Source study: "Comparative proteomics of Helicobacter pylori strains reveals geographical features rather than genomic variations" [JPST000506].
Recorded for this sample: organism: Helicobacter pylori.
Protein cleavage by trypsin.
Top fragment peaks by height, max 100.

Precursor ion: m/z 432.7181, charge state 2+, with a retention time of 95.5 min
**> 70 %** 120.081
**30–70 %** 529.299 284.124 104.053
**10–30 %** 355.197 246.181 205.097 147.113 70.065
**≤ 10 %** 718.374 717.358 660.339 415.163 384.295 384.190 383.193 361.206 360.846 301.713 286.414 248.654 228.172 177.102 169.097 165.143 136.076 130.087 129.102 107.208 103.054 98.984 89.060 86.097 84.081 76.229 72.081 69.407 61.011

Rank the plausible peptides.
FGMPADVK
Assignment confidence: 0.99

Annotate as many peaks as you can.
70.065 -> Imm-P | 72.081 -> Imm-V | 84.081 -> Imm-K-NH3 | 104.053 -> Imm-M | 120.081 -> Imm-F | 129.102 -> y1-H2O+ | 130.087 -> y1-NH3+ | 147.113 -> y1+ | 169.097 -> internal PA | 177.102 -> a2+ | 205.097 -> b2+ | 228.172 -> y2-H2O+ | 246.181 -> y2+ | 284.124 -> internal PAD | 361.206 -> y3+ | 383.193 -> internal PADV | 415.163 -> internal MPAD | 529.299 -> y5+ | 660.339 -> y6+ | 717.358 -> y7+

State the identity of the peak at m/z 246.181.
That peak, m/z 246.181, is y2+: the last 2 residues (VK), charge 1+.

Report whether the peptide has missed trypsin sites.
No.

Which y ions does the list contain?
y1, y2, y3, y5, y6 and y7.

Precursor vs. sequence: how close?
Since the calculated m/z is 432.7178, the error works out to +0.6 ppm.